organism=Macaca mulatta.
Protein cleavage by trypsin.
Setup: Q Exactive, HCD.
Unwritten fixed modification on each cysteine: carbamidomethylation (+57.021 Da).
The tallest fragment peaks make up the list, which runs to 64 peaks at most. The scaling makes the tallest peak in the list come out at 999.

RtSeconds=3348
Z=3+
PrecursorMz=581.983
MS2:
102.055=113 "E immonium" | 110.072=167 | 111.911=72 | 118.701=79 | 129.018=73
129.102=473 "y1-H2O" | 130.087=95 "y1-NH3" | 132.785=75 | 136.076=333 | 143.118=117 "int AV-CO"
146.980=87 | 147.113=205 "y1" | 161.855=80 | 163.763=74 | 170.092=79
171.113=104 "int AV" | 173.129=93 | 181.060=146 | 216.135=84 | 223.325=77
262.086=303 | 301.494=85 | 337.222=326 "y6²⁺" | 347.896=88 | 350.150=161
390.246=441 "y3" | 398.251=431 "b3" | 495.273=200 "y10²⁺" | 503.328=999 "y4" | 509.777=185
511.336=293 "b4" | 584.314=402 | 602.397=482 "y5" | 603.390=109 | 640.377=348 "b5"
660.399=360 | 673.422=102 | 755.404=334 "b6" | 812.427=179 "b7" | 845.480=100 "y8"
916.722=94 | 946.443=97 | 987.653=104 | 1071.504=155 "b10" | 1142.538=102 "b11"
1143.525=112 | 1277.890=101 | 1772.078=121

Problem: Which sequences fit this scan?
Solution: RIQIEDGSGDAVLSRK
Est. probability: 0.99

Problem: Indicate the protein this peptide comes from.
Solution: Complement C3 (C3, H9EXI6), residues 290 to 305 (shared; other genes: 1).